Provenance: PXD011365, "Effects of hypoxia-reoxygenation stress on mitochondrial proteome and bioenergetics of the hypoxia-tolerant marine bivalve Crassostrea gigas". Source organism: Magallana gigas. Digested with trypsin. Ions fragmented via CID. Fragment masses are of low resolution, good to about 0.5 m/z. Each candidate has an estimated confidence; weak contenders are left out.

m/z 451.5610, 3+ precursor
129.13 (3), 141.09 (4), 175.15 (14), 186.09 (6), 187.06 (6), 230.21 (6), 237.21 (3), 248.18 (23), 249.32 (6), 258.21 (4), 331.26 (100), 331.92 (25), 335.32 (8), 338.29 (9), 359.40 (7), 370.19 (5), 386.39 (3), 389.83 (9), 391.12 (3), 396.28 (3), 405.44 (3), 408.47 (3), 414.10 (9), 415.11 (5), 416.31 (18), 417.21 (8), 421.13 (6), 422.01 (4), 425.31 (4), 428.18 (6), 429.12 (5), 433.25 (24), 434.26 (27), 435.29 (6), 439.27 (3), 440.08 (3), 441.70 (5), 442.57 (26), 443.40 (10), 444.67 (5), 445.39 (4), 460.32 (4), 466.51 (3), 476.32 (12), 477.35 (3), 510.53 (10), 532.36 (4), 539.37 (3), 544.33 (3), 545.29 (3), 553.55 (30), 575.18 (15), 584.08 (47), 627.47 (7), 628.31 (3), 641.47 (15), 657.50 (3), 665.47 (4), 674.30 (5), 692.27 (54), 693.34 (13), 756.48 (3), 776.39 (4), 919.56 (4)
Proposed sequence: ADFDKDGKVETK (confidence 0.99)
Mods: none | Elemental formula: C58H93N15O22 | Theoretical neutral mass: 1351.6620 Da | Precursor mass error: -0.6 ppm | Share of listed intensity explained: 49% | Backbone bonds with an ion: 7 of 11
Interpreted peaks: [(129.13, "y1-H2O"), (187.06, "b2"), (230.21, "y2-H2O"), (248.18, "y2"), (331.26, "y6^2"), (389.83, "y10^3"), (439.27, "b8^2"), (476.32, "y4"), (477.35, "y4 isotope"), (510.53, "y9^2"), (553.55, "b10^2"), (584.08, "y10^2"), (641.47, "y11^2"), (692.27, "b6"), (693.34, "b6 isotope"), (776.39, "y7")]